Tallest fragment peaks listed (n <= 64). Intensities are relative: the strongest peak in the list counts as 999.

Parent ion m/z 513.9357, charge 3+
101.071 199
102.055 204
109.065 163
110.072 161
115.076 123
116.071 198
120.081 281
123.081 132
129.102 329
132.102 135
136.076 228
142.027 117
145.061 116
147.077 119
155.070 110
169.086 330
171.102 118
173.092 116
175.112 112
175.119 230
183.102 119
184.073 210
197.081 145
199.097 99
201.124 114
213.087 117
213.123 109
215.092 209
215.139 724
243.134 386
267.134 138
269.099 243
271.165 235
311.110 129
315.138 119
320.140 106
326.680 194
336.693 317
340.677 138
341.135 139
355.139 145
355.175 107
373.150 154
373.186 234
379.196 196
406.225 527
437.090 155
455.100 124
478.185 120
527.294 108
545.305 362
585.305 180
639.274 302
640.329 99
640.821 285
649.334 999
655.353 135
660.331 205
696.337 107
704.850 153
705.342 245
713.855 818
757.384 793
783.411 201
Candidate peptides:
1. LEQRQQPDEQLR (99%)
PTMs: none
Chemical formula: C63H106N22O23
Calculated monoisotopic mass: 1538.7801 Da
Precursor error: +3.3 ppm
Backbone bonds with an ion: 9 of 11
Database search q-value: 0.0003
Protein match: Heterogeneous nuclear ribonucleoprotein L (Hnrnpl, Q8R081)
Precursor neutral mass: 1538.785 Da
Residues the ladder does not order: E9-L11
Marked peaks: [(101.071, "Imm-Q"), (102.055, "Imm-E"), (175.119, "y1"), (213.087, "int(PD)"), (215.139, "a2"), (243.134, "b2"), (379.196, "y6^2"), (527.294, "b4"), (545.305, "y4"), (585.305, "y9^2"), (640.329, "y10-H2O^2"), (640.821, "y10-NH3^2"), (649.334, "y10^2"), (655.353, "b5"), (660.331, "y5"), (704.850, "y11-H2O^2"), (705.342, "y11-NH3^2"), (713.855, "y11^2"), (757.384, "y6"), (783.411, "b6")]

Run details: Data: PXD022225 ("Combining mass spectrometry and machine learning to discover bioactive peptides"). The sample is from Mus musculus. Peptidome map of seven metabolically active mouse tissues (liver, muscle, ileum, brain, pancreas, epididymal and subcutaneous fat) from four diabetes-research mouse groups: leptin receptor-deficient db/db versus db/+ on C57BL/KS, and C57BL/6J on low-fat versus high-fat diet, with 12 animals per group. The data were used to train a machine learning model that ranks candidate bioactive peptides, some of which were then tested for function. Sample conditions: material: brain; strain: C57BL/KS; genotype: Lepr db/+; health: lean control; time: age 15 weeks. The experiment did not involve protease digestion of the sample. The peptide ions were fragmented by HCD.